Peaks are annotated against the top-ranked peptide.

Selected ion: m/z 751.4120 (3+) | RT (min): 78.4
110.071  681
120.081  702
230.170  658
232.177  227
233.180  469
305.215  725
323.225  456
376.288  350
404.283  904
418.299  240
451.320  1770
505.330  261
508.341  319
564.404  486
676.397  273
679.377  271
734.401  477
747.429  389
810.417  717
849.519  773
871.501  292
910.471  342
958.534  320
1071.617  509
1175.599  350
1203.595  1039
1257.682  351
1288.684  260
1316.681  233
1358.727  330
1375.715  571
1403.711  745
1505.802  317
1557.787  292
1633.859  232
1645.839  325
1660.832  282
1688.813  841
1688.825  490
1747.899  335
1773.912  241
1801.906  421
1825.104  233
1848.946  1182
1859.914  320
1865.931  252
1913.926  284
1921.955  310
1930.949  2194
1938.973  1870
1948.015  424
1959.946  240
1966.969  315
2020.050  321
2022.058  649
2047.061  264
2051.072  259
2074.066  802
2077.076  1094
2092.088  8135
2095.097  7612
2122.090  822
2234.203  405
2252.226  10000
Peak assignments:
ion	m/z
y1	451.32
y2	564.40
y5	849.52
y9	1257.68
y10	1358.73
y11	1505.80
y13	1633.86
y14	1747.90
y15	1848.95
b1	404.28
b2	505.33
b4	676.40
b5	747.43
b9	1203.60
b10	1316.68
b11	1403.71
b13	1557.79
b14	1688.83
b15	1801.91
a1	376.29
a9	1175.60
a10	1288.68
a11	1375.72
a14	1660.83
a15	1773.91
prec	2252.23
immonium F	120.08
cleaved tag	305.22
Match: (+304.21)-VTNGAFTGEISPGMIK(+304.21), carrying a sodium ion in place of a proton (+21.982 Da) at an undetermined site (confidence 90%)
Neutral mass: 2251.214 Da

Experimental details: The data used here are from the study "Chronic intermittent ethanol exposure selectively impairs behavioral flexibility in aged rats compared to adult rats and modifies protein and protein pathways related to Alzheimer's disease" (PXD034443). The biological source of the sample is Rattus norvegicus. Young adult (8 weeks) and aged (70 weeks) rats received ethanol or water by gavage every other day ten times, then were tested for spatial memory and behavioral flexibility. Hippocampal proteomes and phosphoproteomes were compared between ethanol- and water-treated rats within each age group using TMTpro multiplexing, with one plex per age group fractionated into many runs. The sample: material: hippocampus; time: aged (70 weeks old at start); tmt mix: ethanol gavage and water gavage rats; fraction: 10. The peptides result from digestion with trypsin. The experiment used Q Exactive HF as its mass spectrometer.